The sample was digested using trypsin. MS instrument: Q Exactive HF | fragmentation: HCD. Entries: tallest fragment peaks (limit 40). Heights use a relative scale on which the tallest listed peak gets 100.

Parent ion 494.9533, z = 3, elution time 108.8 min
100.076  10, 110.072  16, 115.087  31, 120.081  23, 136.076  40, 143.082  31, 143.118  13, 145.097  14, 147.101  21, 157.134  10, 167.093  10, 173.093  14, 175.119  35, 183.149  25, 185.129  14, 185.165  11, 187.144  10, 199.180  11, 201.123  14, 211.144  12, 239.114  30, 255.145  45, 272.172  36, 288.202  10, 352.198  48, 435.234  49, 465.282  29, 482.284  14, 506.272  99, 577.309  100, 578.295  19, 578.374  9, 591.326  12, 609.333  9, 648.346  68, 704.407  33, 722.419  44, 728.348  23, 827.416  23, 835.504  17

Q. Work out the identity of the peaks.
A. [(175.119, "y1 +R"), (272.172, "y2 +P"), (435.234, "y3 +Y"), (506.272, "y4 +A"), (577.309, "y5 +A"), (648.346, "y6 +A"), (239.114, "b2 +TH"), (352.198, "b3 +L"), (465.282, "b4 +L"), (722.419, "b7 +LSG"), (835.504, "b8 +L"), (255.145, "y2-17"), (704.407, "b7-18"), (115.087, "internal AA-28"), (143.082, "internal AA"), (157.134, "internal LA-28"), (185.129, "internal LA"), (201.123, "internal LS"), (110.072, "immonium H"), (136.076, "immonium Y")]

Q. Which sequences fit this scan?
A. THLLLSGLAAAYPR
Conf.: 99%

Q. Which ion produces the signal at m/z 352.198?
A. m/z 352.198, ion b3, the first 3 residues (THL), charge 1+.

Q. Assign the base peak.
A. The annotation at m/z 577.309 is y5, which stands for the last 5 residues (AAYPR), charge 1+.

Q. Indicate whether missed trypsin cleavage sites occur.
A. Missed cleavages: none.

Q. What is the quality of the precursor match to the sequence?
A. Against the calculated m/z of 494.9524, the error is +1.8 ppm.